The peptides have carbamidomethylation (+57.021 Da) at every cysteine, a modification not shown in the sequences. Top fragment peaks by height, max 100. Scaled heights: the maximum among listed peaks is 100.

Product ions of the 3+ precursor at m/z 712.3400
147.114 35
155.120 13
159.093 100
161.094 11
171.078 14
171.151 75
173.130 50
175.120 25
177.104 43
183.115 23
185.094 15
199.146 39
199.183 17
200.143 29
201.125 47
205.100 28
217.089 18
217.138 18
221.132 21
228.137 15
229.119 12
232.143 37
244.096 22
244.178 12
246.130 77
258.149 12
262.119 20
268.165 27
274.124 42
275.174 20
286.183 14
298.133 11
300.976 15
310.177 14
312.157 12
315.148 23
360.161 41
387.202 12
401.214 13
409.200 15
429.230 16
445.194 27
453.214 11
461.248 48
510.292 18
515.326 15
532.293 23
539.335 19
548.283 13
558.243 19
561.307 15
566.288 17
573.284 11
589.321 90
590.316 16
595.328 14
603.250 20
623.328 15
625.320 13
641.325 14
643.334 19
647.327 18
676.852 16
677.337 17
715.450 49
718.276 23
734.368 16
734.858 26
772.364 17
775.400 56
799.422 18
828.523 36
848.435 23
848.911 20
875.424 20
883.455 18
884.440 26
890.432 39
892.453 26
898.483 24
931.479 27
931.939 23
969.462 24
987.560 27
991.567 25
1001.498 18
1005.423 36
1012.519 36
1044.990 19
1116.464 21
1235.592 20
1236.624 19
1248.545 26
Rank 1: VVSIEDPFDQDDWGAWQK
Probability correct: 99%
Competing matches: none
Mods: none; Elemental formula: C97H135N23O32; Error: +15.8 ppm; Matched intensity: 37%; Source protein: Alpha-enolase (ENO1, P06733); Neutral mass: 2133.998 Da; Cleavage: one end was not made by the enzyme
Peak assignments:
ion	m/z
y1	147.114
y2	275.174
y3	461.248
y4	532.293
y5	589.321
y6	775.400
y7	890.432
y8	1005.423
y10	1248.545
b2	199.146
b3	286.183
b6	643.334
y2-17	258.149
y9-17	1116.464
y9-18^2	558.243
b3-18	268.165
b5-18	510.292
b6-18	625.320
a2	171.151
internal-WGA	315.148
internal-DPF	360.161
internal-SIED	445.194
internal-PFDQD	603.250
internal-PFDQDD	718.276
imm. W	159.093

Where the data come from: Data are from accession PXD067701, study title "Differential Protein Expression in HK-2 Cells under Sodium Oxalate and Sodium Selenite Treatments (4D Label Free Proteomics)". The sample was obtained from Homo sapiens. Sample details: strain: HK-2; material: cells. Enzyme: trypsin. The mass spectrometer used was Q Exactive, with HCD as the fragmentation method.